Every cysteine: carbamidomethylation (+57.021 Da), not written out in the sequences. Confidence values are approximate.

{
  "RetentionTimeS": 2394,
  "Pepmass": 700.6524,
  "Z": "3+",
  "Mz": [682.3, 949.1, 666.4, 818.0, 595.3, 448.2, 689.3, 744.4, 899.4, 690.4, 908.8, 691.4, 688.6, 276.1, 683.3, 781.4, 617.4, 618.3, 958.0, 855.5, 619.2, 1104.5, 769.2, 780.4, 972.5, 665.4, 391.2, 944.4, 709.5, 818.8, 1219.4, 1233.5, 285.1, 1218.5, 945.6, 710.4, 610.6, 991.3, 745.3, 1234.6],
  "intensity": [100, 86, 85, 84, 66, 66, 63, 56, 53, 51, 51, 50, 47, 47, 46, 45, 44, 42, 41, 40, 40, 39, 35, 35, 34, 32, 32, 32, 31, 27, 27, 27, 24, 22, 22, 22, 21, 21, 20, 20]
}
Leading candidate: NAVDMGAEAIMDLSSFGDTR (0.99)
Modified residues: none | Molecular formula: C86H138N24O33S2 | Theoretical neutral mass: 2098.9300 Da | Intensity explained: 48% | Backbone bonds with an ion: 10 of 19 | Source protein: Phosphomethylpyrimidine synthase (thiC, A0AAC9QU88) | Position in protein: 89-108 | Protein's organism: Eubacterium limosum | Measured neutral mass: 2098.935 Da
Labelled peaks: 276.1 (y_2), 391.2 (y_3), 448.2 (y_4), 595.3 (y_5), 682.3 (y_6), 769.2 (y_7), 908.8 (y_17²⁺), 958.0 (y_18²⁺), 285.1 (b_3), 972.5 (b_10), 1218.5 (b_12), 666.4 (b_13²⁺), 855.5 (b_17²⁺), 744.4 (b_15-H2O²⁺), 818.0 (b_16-H2O²⁺), 683.3 (y_6 13C)

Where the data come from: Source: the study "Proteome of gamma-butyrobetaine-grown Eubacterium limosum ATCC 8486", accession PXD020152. The sample material stems from Eubacterium limosum. Experimental condition: strain: ATCC 8486; genome: CP019962.1; material: cells; treatment: gamma-butyrobetaine as growth substrate; dose: 50 mM; medium: defined anaerobic low salt medium. Enzyme: trypsin. Source instrument: Orbitrap Fusion. Fragments were measured at unit resolution, so match them within 0.5 m/z.